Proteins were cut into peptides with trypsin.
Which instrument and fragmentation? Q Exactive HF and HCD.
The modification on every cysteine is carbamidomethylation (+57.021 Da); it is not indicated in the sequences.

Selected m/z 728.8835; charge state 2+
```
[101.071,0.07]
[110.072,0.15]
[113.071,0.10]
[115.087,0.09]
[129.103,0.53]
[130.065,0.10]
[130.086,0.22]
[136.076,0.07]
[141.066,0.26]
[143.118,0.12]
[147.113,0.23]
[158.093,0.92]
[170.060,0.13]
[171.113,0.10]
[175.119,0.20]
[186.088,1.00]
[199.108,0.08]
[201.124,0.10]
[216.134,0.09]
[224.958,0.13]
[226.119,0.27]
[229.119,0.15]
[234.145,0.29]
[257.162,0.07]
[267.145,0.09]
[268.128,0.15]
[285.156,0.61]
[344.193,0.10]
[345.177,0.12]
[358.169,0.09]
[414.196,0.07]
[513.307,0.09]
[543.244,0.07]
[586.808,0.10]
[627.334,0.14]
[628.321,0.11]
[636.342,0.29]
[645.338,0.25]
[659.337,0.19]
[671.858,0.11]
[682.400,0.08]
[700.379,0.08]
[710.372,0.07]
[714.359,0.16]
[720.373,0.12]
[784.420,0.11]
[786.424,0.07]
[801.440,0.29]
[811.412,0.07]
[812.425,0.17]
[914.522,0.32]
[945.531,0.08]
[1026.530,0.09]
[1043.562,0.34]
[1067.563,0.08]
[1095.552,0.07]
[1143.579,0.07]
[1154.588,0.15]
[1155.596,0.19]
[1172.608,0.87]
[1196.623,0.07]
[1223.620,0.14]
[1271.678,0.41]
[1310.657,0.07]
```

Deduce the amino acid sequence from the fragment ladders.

The precursor, m/z 728.8835 with charge state 2+, has neutral mass 1455.752 Da.

Start at 19.018 (water plus a proton) and follow the y series from the C-terminus:
y1 147.113: +128.095 = K
y2 234.145: +87.032 = S
y ion 645.338: +411.193 = unidentified residues
y ion 801.440: +156.102 = R
y ion 914.522: +113.082 = L/I
y ion 1043.562: +129.040 = E
y ion 1172.608: +129.046 = E
y ion 1271.678: +99.070 = V
Taking the last y ion from MH+ leaves 185.08 = a gap consistent with A + N, or G + Q

The b series is read from the N-terminus and starts from a proton (1.007):
b2 186.088: +185.081 = a gap consistent with A + N, or G + Q
b3 285.156: +99.068 = V
b4 414.196: +129.040 = E
b5 543.244: +129.048 = E
b7 812.425: +269.181 = a gap consistent with L/I + R
b9 1095.552: +283.127 = a gap consistent with P + W
b10 1223.620: +128.068 = Q
b11 1310.657: +87.037 = S
From the final b ion to the whole peptide (MH+ minus water): 128.09 = K

Putting the steps together: <gap 185.081>VEELR<gap 283.127>QSK. This is not a full sequence. I and L are not distinguished.

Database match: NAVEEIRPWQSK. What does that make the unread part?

NA weighs 185.080, for the gap of 185.081.
PW weighs 283.132, for the gap of 283.127.
Peptide mass: 1455.747 Da (calculated).

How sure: 99%
Peak annotations: 101.071 = imm Q | 129.103 = y1-H2O | 130.086 = y1-NH3 | 143.118 = internal AV-CO | 147.113 = y1 | 158.093 = a2 | 171.113 = internal AV | 186.088 = b2 | 201.124 = internal VE-CO | 216.134 = y2-H2O | 229.119 = internal VE | 234.145 = y2 | 257.162 = a3 | 267.145 = b3-H2O | 268.128 = b3-NH3 | 285.156 = b3 | 344.193 = y3-H2O | 345.177 = y3-NH3 | 414.196 = b4 | 543.244 = b5 | 586.808 = y9++ | 636.342 = y10++ | 645.338 = y5 | 671.858 = y11++ | 720.373 = prec-NH3++ | 801.440 = y6 | 812.425 = b7 | 914.522 = y7 | 1026.530 = y8-NH3 | 1043.562 = y8 | 1067.563 = a9 | 1095.552 = b9 | 1154.588 = y9-H2O | 1155.596 = y9-H2O isotope | 1172.608 = y9 | 1223.620 = b10 | 1271.678 = y10 | 1310.657 = b11